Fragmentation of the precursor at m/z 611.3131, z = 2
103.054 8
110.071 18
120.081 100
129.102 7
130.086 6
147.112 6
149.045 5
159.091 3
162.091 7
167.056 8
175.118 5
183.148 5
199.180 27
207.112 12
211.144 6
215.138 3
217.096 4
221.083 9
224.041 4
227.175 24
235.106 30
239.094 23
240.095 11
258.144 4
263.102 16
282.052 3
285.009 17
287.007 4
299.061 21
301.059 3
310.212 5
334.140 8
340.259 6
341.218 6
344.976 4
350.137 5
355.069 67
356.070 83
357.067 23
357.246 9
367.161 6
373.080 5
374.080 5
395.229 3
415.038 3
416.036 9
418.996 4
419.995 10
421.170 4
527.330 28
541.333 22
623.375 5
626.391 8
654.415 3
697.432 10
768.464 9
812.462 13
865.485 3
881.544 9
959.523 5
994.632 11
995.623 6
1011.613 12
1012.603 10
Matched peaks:
  175.118 y1
  527.330 y5
  626.391 y6
  697.432 y7
  812.462 y8
  959.523 y9
  263.102 b2
  235.106 a2
  334.140 internal-FDA
  120.081 imm. F
Candidates, best first:
#1 DFFDAVPALAR, probability 0.90
Modifications: none
Elemental formula: C57H84N14O16
Calculated mass: 1220.6190 Da
Precursor mass error: -6.0 ppm
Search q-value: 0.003
Residues whose order the peaks leave open: D1-F2, P7-A10
Likely interfering peptide: LLLLNIPSPIK/2 at m/z 610.90, with y1 147.112, b2 227.175, b3 340.259, y3 357.246, y5 541.333, y6 654.415, y7 768.464, y8 881.544, y9 994.632

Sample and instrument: Cleavage enzyme: trypsin. The instrument used was Q Exactive HF.